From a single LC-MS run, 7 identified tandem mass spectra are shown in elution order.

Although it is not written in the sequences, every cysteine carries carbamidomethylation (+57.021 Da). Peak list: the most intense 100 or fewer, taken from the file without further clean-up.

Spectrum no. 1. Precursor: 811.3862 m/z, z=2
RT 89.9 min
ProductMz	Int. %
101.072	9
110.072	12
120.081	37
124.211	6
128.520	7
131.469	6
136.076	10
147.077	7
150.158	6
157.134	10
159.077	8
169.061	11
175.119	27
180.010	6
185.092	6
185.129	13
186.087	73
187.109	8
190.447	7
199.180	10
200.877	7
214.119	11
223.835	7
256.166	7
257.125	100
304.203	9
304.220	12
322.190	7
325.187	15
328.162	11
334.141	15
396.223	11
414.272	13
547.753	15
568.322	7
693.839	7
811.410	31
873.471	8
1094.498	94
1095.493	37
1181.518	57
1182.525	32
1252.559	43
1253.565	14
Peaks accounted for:
- immonium Q, 101.072
- immonium F, 120.081
- AL-CO internal, 157.134
- AS internal, 159.077
- b2-NH3+, 169.061
- y1+, 175.119
- SP internal, 185.092
- AL internal, 185.129
- b2+, 186.087
- ALA internal, 256.166
- b3+, 257.125
- y2+, 322.190
- y9++, 547.753
- y9+, 1094.498
- y9+ M+1, 1095.493
- y10+, 1181.518
- y10+ M+1, 1182.525
- y11+, 1252.559
- y11+ M+1, 1253.565
Candidate sequences: {"GQALASPGSCLEEFR": "99%"}
Calculated monoisotopic mass: 1620.7566 Da; Precursor error: +0.8 ppm; Cleavages seen: 7 of 14

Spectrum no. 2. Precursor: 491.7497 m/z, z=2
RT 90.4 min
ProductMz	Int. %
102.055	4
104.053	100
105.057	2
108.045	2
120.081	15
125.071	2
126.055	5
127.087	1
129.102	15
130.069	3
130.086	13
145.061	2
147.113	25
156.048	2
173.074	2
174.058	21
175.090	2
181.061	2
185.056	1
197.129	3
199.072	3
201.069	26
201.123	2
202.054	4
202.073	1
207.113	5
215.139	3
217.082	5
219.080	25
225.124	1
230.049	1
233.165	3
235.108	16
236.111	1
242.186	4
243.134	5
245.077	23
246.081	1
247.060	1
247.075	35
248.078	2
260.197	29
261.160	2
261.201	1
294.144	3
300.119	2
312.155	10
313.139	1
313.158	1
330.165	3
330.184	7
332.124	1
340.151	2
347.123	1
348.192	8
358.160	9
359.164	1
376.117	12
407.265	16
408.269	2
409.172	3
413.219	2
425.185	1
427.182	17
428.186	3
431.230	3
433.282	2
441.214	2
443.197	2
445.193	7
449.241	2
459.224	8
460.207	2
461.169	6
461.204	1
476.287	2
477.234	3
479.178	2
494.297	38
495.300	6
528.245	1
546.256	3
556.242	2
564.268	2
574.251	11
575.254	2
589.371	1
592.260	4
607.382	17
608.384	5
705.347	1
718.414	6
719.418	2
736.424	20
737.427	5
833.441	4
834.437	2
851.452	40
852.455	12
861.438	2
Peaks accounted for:
- immonium E, 102.055
- immonium M, 104.053
- immonium M M+1, 105.057
- immonium F, 120.081
- y1-H2O+, 129.102
- y1-NH3+, 130.086
- y1+, 147.113
- IS internal, 201.123
- SF-CO internal, 207.113
- EI-CO internal, 215.139
- DE-CO internal, 217.082
- a2+, 219.080
- EI-H2O internal, 225.124
- FL-CO internal, 233.165
- SF internal, 235.108
- SF internal M+1, 236.111
- y2-H2O+, 242.186
- EI internal, 243.134
- DE internal, 245.077
- DE internal M+1, 246.081
- b2+, 247.075
- b2+ M+1, 248.078
- y2+, 260.197
- FL internal, 261.160
- y2+ M+1, 261.201
- EIS-H2O internal, 312.155
- EIS-H2O internal M+1, 313.158
- EIS internal, 330.165
- ISF-H2O internal, 330.184
- DEI-H2O internal, 340.151
- ISF internal, 348.192
- DEI internal, 358.160
- DEI internal M+1, 359.164
- b3+, 376.117
- y3+, 407.265
- y3+ M+1, 408.269
- DEIS internal, 445.193
- y4-H2O+, 476.287
- EISF internal, 477.234
- y4+, 494.297
- y4+ M+1, 495.300
- y5-H2O+, 589.371
- y5+, 607.382
- y5+ M+1, 608.384
- y6-H2O+, 718.414
- y6-H2O+ M+1, 719.418
- y6+, 736.424
- y6+ M+1, 737.427
- y7-H2O+, 833.441
- y7-H2O+ M+1, 834.437
- y7+, 851.452
- y7+ M+1, 852.455
Candidate sequences: {"MDEISFLK": "99%"}
Calculated monoisotopic mass: 981.4841 Da; Precursor error: +0.7 ppm; Cleavages seen: 7 of 7

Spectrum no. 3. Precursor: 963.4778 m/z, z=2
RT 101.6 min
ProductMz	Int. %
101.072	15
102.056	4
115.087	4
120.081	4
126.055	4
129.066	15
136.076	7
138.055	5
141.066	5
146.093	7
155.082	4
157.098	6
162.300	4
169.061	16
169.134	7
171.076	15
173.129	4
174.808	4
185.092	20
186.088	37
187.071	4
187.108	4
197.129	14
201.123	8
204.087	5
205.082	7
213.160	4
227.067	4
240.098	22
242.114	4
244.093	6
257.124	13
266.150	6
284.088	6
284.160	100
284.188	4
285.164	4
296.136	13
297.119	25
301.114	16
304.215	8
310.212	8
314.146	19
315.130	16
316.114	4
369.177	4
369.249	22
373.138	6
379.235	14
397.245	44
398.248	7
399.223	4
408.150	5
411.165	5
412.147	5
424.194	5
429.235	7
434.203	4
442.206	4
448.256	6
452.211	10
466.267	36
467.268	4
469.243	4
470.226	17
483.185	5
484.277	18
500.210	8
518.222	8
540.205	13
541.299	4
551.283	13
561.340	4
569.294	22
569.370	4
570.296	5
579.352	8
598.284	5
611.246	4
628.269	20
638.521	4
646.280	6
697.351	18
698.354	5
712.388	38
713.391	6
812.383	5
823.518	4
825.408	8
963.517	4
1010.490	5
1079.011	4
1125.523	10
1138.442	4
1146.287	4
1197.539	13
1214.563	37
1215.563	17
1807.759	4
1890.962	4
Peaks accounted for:
- immonium Q, 101.072
- a2+, 157.098
- PV-CO internal, 169.134
- IS-CO internal, 173.129
- b2+, 185.092
- QG internal, 186.088
- y2-H2O+, 187.071
- PV internal, 197.129
- IS internal, 201.123
- y2+, 205.082
- VI internal, 213.160
- QD internal, 244.093
- QQ internal, 257.124
- b3-H2O+, 266.150
- b3+, 284.160
- b3+ M+1, 285.164
- GQD internal, 301.114
- PVI internal, 310.212
- QQG internal, 314.146
- y3-H2O+, 315.130
- y3-NH3+, 316.114
- PPSS internal, 369.177
- a4+, 369.249
- y4-NH3+, 373.138
- b4-H2O+, 379.235
- b4+, 397.245
- b4+ M+1, 398.248
- ISID internal, 429.235
- QQGQ internal, 442.206
- b5-H2O+, 466.267
- b5-H2O+ M+1, 467.268
- PPSST internal, 470.226
- b5+, 484.277
- y5-H2O+, 500.210
- y5+, 518.222
- PPSSTV internal, 569.294
- PPSSTV internal M+1, 570.296
- b6-H2O+, 579.352
- y6-H2O+, 628.269
- y6+, 646.280
- b7+, 712.388
- b7+ M+1, 713.391
- y12-NH3+, 1197.539
- y12+, 1214.563
- y12+ M+1, 1215.563
Candidate sequences: {"SPVISIDPPSSTVQQGQDA": "90%"}
Calculated monoisotopic mass: 1924.9378 Da; Precursor error: +1.7 ppm; Cleavages seen: 8 of 18

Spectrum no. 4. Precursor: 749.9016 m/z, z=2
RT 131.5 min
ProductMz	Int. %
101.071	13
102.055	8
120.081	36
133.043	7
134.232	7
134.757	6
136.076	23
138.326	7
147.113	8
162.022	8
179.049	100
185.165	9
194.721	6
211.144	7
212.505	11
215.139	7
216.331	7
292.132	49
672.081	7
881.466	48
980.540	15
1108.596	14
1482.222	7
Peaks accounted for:
- immonium Q, 101.071
- immonium C(cam), 133.043
- y1+, 179.049
- b2+, 211.144
- y2+, 292.132
- b9+, 881.466
- b10+, 980.540
- b11+, 1108.596
Candidate sequences: {"IPTPLNTSGVQVIC": "90%"}
Calculated monoisotopic mass: 1497.7861 Da; Precursor error: +1.7 ppm; Cleavages seen: 6 of 13

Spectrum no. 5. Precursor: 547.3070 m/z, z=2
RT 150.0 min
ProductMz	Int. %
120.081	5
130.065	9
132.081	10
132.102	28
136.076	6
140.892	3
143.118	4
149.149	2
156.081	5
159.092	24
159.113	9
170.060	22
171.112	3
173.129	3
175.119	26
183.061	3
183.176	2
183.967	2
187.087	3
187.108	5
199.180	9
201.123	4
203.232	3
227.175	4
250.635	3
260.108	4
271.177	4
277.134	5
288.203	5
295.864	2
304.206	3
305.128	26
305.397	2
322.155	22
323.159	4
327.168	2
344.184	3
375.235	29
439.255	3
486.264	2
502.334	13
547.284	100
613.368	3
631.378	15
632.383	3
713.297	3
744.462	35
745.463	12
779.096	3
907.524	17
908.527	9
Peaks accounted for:
- immonium Y, 136.076
- immonium W, 159.092
- y1+, 175.119
- LL-CO internal, 199.180
- LL internal, 227.175
- y2-NH3+, 271.177
- y2+, 288.203
- a2+, 322.155
- a2+ M+1, 323.159
- LET internal, 344.184
- y4+, 502.334
- y5-H2O+, 613.368
- y5+, 631.378
- y5+ M+1, 632.383
- y6+, 744.462
- y6+ M+1, 745.463
- y7+, 907.524
- y7+ M+1, 908.527
Candidate sequences: {"WYLETLLR": "99%"}
Calculated monoisotopic mass: 1092.5968 Da; Precursor error: +2.4 ppm; Cleavages seen: 6 of 7

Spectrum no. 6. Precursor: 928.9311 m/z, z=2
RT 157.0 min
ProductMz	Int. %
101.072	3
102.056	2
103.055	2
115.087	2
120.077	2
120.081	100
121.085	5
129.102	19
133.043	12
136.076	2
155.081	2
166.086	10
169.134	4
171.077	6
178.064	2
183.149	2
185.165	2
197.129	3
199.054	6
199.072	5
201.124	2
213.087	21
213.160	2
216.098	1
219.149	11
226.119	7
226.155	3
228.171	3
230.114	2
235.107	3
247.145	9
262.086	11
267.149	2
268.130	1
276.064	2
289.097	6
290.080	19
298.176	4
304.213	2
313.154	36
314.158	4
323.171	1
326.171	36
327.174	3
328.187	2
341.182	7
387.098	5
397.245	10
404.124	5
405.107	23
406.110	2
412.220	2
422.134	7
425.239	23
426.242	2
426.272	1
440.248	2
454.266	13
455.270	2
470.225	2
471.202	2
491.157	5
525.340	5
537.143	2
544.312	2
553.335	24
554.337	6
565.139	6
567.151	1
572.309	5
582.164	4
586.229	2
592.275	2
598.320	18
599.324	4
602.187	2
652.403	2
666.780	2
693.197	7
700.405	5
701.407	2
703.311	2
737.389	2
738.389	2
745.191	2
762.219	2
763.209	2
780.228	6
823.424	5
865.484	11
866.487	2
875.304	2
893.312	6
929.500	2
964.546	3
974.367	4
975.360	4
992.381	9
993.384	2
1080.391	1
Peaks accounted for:
- immonium Q, 101.072
- immonium E, 102.056
- immonium F, 120.081
- immonium F M+1, 121.085
- a1+, 133.043
- y1+, 166.086
- LV-CO internal, 185.165
- SL internal, 201.124
- PD internal, 213.087
- LV internal, 213.160
- QS internal, 216.098
- VF-CO internal, 219.149
- KP internal, 226.155
- VK internal, 228.171
- VF internal, 247.145
- a2+, 262.086
- DC internal, 276.064
- CQ internal, 289.097
- b2+, 290.080
- y2+, 313.154
- y2+ M+1, 314.158
- PDI internal, 326.171
- PDI internal M+1, 327.174
- DIV internal, 328.187
- KPD internal, 341.182
- b3-H2O+, 387.098
- DCQ internal, 404.124
- b3+, 405.107
- b3+ M+1, 406.110
- y3+, 412.220
- PDIV internal, 425.239
- PDIV internal M+1, 426.242
- VKPD internal, 440.248
- KPDI internal, 454.266
- KPDI internal M+1, 455.270
- DCQS internal, 491.157
- a4+, 537.143
- b4+, 565.139
- PDIVF internal, 572.309
- b11++, 666.780
- b5+, 693.197
- y6+, 737.389
- y6+ M+1, 738.389
- b6-H2O+, 762.219
- b6-NH3+, 763.209
- b6+, 780.228
- y7+, 865.484
- y7+ M+1, 866.487
- b7-H2O+, 875.304
- b7+, 893.312
- y8+, 964.546
- b8-H2O+, 974.367
- b8-NH3+, 975.360
- b8+, 992.381
- b8+ M+1, 993.384
Candidate sequences: {"CEDCQSLVKPDIVFF": "99%"}
Calculated monoisotopic mass: 1855.8485 Da; Precursor error: -0.4 ppm; Cleavages seen: 12 of 14

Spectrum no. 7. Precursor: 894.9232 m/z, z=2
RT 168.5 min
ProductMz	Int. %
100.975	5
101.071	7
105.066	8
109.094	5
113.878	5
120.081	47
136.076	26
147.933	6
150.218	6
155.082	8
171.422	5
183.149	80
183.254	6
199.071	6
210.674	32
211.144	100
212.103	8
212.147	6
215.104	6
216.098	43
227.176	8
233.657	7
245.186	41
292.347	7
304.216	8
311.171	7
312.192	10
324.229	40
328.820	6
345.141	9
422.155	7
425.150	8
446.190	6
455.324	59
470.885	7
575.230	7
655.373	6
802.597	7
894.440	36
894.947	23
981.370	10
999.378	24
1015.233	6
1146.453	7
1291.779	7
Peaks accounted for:
- immonium Q, 101.071
- immonium F, 120.081
- immonium Y, 136.076
- b2-NH3+, 199.071
- b2+, 216.098
- y2-H2O+, 227.176
- y2+, 245.186
- TPL internal, 312.192
- PLL internal, 324.229
- b3+, 345.141
- CTY internal, 425.150
- b4+, 446.190
- y4+, 455.324
- b5+, 575.230
- b8-H2O+, 981.370
- b8+, 999.378
- b9+, 1146.453
Candidate sequences: {"SQETECTYFSTPLLL": "99%"}
Calculated monoisotopic mass: 1787.8288 Da; Precursor error: +1.7 ppm; Cleavages seen: 8 of 14

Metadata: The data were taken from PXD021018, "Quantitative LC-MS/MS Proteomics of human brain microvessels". In terms of species, the sample is from Homo sapiens. Conditions of this sample: material: brain microvessels; extract: tryptic peptides (FASP). Digestion of the proteins employed trypsin. Run on Q Exactive HF, fragmented with HCD.